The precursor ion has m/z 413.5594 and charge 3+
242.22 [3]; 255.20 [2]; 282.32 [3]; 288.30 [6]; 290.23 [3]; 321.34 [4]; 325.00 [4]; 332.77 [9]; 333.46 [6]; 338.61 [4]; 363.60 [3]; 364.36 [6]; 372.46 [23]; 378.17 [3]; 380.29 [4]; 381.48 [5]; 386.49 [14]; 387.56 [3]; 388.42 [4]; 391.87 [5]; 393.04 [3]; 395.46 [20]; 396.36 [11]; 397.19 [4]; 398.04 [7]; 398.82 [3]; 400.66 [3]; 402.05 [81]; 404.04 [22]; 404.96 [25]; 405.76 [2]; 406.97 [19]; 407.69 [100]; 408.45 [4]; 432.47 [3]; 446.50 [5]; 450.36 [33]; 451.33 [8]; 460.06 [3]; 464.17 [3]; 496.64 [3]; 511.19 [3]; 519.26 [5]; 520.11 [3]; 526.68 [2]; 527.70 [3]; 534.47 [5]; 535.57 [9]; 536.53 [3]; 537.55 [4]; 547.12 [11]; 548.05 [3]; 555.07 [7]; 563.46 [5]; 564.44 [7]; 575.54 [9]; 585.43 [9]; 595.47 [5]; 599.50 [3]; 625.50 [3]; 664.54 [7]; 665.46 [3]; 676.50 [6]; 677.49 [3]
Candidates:
  KFAVETIESSK, probable
Precursor mass error: +0.8 ppm
Explained intensity: 40%
Protein: Protein disulfide-isomerase (SELMODRAFT_142613, D8R0G0)
Taxon: Selaginella moellendorffii
Ions assigned: {"407.69": "parent-H2O+++", "450.36": "y4", "395.46": "b7++", "386.49": "b7-H2O++", "547.12": "b10++ or y10-H2O++", "332.77": "y6++", "575.54": "b5", "451.33": "y4 isotope", "664.54": "y6", "676.50": "b6", "563.46": "y5", "446.50": "b4", "321.34": "y3", "677.49": "b6 isotope", "665.46": "y6 isotope"}

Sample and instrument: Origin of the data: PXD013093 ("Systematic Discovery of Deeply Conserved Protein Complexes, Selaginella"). Sample organism: Selaginella moellendorffii. The sample: run type: fraction series; material: green tissue; extract: native protein extract, size exclusion chromatography; fraction: SEC fraction 23. Digested with trypsin. Instrument for these spectra: Orbitrap Fusion Lumos. Fragment masses are of low resolution, good to about 0.5 m/z.